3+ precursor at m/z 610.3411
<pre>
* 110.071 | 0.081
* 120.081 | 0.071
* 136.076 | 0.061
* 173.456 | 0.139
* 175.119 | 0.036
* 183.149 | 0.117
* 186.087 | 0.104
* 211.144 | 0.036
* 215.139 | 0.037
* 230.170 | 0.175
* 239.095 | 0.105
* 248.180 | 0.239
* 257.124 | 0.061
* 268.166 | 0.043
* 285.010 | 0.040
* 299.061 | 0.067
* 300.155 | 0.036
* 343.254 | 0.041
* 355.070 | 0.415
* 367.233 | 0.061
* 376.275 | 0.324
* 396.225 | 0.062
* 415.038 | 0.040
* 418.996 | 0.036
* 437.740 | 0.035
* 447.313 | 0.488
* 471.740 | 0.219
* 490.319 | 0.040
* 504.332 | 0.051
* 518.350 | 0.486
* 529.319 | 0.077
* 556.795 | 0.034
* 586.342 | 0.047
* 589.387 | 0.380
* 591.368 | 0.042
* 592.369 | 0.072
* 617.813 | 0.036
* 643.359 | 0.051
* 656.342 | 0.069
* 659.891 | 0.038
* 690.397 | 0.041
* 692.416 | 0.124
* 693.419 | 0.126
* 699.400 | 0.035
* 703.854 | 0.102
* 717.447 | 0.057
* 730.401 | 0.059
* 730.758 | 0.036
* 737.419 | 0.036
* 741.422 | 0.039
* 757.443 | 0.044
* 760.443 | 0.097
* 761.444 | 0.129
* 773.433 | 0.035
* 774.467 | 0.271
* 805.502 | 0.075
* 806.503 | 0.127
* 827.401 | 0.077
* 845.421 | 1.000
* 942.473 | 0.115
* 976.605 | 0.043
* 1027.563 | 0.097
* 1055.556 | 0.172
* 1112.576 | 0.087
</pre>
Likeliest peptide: [TMT6plex]-LGEGGSDPIGQAAAK[TMT6plex]
P(correct): 90%
Competing matches: none
Chemical formula: C73[13C]8H135N19[15N]2O26
Calculated mass: 1828.0096 Da
Mass error: -4.5 ppm
Matched intensity: 57%
Species: Homo sapiens
Assigned peaks: int. PI-CO at 183.149, int. GQ at 186.087, int. PI at 211.144, cleaved tag at 230.170, int. GQA at 257.124, int. PIG at 268.166, b1 at 343.254, y1 at 376.275, int. PIGQ at 396.225, y2 at 447.313, y3 at 518.350, b3 at 529.319, b4 at 586.342, y4 at 589.387, b5 at 643.359, y5 at 717.447, y6-NH3 at 757.443, y6 at 774.467, b7 at 845.421, b8 at 942.473, a9 at 1027.563, b9 at 1055.556, b10 at 1112.576

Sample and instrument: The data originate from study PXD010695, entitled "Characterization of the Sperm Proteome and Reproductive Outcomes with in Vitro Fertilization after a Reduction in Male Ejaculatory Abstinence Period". The sample under study is from Homo sapiens. Sample conditions: material: sperm from semen; clinical group: normal. Digestion: trypsin. The peptide ions were fragmented by HCD; the mass spectrometer was Orbitrap Fusion.